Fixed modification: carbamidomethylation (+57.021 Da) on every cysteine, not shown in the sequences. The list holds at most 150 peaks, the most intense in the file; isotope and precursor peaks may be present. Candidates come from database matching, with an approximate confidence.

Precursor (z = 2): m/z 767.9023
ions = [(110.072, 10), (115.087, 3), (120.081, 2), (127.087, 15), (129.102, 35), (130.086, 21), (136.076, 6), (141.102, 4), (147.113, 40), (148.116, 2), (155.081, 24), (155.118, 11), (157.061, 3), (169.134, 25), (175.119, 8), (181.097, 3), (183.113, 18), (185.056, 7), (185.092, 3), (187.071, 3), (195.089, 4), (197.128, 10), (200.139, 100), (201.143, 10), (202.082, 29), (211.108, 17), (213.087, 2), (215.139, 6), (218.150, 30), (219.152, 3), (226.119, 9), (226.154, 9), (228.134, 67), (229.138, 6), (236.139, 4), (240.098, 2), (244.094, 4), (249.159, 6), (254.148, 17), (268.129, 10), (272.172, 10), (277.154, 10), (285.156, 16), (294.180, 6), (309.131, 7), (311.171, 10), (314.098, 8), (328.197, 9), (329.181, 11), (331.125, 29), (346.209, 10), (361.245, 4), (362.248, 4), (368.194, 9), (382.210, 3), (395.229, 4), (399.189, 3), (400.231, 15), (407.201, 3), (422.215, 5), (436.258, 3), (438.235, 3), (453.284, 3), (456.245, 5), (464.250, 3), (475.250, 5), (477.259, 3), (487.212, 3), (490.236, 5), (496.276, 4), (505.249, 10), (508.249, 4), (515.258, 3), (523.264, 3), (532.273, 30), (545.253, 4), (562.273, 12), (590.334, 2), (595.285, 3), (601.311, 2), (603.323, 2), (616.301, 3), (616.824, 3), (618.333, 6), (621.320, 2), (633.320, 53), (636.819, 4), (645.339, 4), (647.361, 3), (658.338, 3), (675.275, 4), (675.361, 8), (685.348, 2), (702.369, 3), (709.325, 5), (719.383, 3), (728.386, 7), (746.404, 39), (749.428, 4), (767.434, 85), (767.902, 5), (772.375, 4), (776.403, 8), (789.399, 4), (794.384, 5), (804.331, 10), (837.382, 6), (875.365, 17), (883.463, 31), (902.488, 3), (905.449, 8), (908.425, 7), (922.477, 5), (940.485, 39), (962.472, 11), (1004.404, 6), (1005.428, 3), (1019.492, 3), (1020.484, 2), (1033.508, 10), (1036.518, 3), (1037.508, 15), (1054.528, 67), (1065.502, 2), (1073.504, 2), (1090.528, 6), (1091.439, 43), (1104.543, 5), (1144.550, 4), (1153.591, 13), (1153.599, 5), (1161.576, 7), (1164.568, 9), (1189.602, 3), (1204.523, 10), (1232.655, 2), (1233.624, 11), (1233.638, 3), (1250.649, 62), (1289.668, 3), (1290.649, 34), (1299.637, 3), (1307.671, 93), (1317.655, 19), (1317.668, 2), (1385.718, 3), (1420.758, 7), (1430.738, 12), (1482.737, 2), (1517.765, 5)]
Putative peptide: NLGPVNGHLTGEQAK
Estimated confidence: almost certain
Formula: C65H107N21O22
Cleavages seen: 14 of 14
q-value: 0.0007
Observed mass: 1533.790 Da
Order not shown by the fragments: none
Fragment assignments: 147.113 y1, 218.150 y2, 346.209 y3, 475.250 y4, 532.273 y5, 633.320 y6, 746.404 y7, 883.463 y8, 940.485 y9, 1054.528 y10, 1153.599 y11, 1250.649 y12, 1307.671 y13, 1420.758 y14, 228.134 b2, 285.156 b3, 382.210 b4, 789.399 b8, 902.488 b9, 1189.602 b12, 1317.655 b13, 129.102 y1-H2O, 130.086 y1-NH3, 328.197 y3-H2O, 329.181 y3-NH3, 922.477 y9-H2O, 1036.518 y10-H2O, 1037.508 y10-NH3, 1233.624 y12-NH3, 616.824 y12-H2O++, 1289.668 y13-H2O, 1290.649 y13-NH3, 645.339 y13-H2O++, 702.369 y14-NH3++, 211.108 b2-NH3, 268.129 b3-NH3, 464.250 b5-NH3, 772.375 b8-NH3, 1299.637 b13-H2O, 200.139 a2, 767.902 parent++, 127.087 int GP-CO, 155.081 int GP, 169.134 int PV-CO, 187.071 int GE, 195.089 int GH, 197.128 int PV, 215.139 int LT, 254.148 int GPV, 309.131 int NGH, 311.171 int PVN, 368.194 int GPVN, 422.215 int NGHL, 505.249 int PVNGH, 618.333 int PVNGHL, 110.072 imm H, 148.116 y1 M+1, 201.143 a2 M+1, 219.152 y2 M+1, 229.138 b2 M+1

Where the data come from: The study's record names Spodoptera frugiperda and Trichoplusia ni. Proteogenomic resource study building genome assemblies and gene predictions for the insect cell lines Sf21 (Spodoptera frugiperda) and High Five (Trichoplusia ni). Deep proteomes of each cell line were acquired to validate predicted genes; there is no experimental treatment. Conditions of this sample: strain: Sf21; material: cells; extract: tryptic peptides, high pH reversed-phase prefractionated; method: MaxQuant Andromeda peak list, HCD FTMS. Digest: trypsin. The software merged each recognised isotope cluster into one peak at charge 1.